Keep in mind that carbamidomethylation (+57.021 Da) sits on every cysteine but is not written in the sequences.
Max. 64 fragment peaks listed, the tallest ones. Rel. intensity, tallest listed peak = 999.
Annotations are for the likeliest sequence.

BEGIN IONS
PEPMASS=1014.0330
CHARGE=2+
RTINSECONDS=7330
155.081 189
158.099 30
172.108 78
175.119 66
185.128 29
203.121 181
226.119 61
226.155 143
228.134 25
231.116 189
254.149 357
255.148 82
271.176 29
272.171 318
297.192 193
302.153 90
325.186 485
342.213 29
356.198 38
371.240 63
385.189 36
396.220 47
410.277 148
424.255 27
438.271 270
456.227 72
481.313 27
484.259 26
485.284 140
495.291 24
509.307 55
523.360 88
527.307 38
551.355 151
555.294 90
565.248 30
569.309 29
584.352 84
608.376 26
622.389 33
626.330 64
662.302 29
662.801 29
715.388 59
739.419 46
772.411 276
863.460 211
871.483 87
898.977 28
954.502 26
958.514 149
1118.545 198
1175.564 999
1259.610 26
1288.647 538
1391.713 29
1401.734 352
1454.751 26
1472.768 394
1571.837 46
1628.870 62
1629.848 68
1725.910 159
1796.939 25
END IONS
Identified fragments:
y1 +R 175.119
y2 +P 272.171
y3 +V 371.240
y4 +N 485.284
y5 +V 584.352
y6 +M 715.388
y7 +G 772.411
y8 +V 871.483
y9 +S 958.514
y10 +C 1118.545
y11 +G 1175.564
y12 +L 1288.647
y13 +L 1401.734
y14 +A 1472.768
y15 +V 1571.837
y16 +G 1628.870
y17 +P 1725.910
y17²⁺ 863.460
y18 +A 1796.939
y18²⁺ 898.977
b2 +MV 231.116
b3 +A 302.153
b5 +PG 456.227
b6 +V 555.294
b7 +A 626.330
b8 +L 739.419
y14-H2O 1454.751
a2 203.121
PG internal 155.081
AL internal 185.128
APG internal 226.119
GVA internal 228.134
PGV internal 254.149
VAPG internal 325.186
PGVAL internal 438.271
PGVALL internal 551.355
Best candidate: MVAPGVALLGCSVGMVNVPR
Assignment confidence: very strong
Modified residues: only the fixed ones
Chemical formula: C87H151N25O24S3
Precursor mass error: -0.6 ppm
Backbone bonds with an ion: 18 of 19
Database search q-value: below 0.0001
Organism: Ruegeria pomeroyi
Observed mass: 2026.051 Da

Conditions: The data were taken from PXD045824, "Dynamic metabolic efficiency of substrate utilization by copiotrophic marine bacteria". Species listed for the study: Alteromonas macleodii and Ruegeria pomeroyi DSS-3. Experimental condition: strain: DSS-3; material: cells; medium: acetate. The digestion used trypsin. What were the spectra measured on? Orbitrap Fusion.